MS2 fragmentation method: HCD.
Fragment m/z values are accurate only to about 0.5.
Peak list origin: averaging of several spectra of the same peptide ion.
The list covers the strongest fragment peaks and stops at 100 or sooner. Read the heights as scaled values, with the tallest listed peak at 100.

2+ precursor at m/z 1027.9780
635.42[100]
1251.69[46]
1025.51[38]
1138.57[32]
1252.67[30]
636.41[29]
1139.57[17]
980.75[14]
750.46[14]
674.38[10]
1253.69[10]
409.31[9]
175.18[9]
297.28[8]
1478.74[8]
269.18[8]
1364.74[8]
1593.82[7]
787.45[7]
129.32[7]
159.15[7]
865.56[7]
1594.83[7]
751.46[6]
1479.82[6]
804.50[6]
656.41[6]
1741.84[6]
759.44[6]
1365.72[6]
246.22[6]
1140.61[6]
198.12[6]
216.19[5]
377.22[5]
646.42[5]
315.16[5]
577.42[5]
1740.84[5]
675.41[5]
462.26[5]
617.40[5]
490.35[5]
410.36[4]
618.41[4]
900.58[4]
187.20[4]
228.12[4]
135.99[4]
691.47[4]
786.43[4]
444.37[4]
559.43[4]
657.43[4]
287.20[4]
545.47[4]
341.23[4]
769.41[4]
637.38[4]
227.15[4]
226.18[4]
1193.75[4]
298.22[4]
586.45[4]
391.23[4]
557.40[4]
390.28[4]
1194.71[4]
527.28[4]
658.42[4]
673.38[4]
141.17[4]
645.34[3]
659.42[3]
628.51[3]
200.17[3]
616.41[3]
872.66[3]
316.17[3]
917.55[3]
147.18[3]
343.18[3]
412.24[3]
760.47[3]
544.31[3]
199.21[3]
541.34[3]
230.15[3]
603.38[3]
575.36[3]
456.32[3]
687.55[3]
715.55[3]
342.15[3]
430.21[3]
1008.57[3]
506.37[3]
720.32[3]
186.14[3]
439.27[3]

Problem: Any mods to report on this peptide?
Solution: Reportable modification: yes; carbamidomethylation on C11.

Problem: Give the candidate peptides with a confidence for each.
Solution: {"AGSVFDNILIC(+57.02)DDPEYAR": "confident, 99%"}

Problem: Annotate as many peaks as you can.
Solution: 175.18 -> y1; 198.12 -> b3-H2O; 216.19 -> b3; 246.22 -> y2; 287.20 -> a4; 297.28 -> b4-H2O; 315.16 -> b4; 409.31 -> y3; 444.37 -> b5-H2O; 462.26 -> b5; 559.43 -> b6-H2O; 577.42 -> b6; 635.42 -> y5; 636.41 -> y5 13C; 673.38 -> b7-H2O; 674.38 -> b7-NH3; 675.41 -> b7-NH3 13C; 691.47 -> b7; 750.46 -> y6; 751.46 -> y6 13C; 786.43 -> b8-H2O; 787.45 -> b8-NH3; 804.50 -> b8; 865.56 -> y7; 900.58 -> b9-NH3; 917.55 -> b9; 1025.51 -> y8; 1138.57 -> y9; 1139.57 -> y9 13C; 1251.69 -> y10; 1252.67 -> y10 13C; 1364.74 -> y11; 1365.72 -> y11 13C; 1478.74 -> y12; 1479.82 -> y12 13C; 1593.82 -> y13; 1594.83 -> y13 13C; 1740.84 -> y14; 1741.84 -> y14 13C

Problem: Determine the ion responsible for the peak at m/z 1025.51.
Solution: m/z 1025.51, ion y8, the last 8 residues (CDDPEYAR), charge 1+.

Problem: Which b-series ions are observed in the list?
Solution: b3, b4, b5, b6, b7, b8 and b9.

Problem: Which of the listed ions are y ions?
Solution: y1, y2, y3, y5, y6, y7, y8, y9, y10, y11, y12, y13 and y14.

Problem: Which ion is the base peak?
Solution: The peak at m/z 635.42 is y5: the last 5 residues (PEYAR), charge 1+.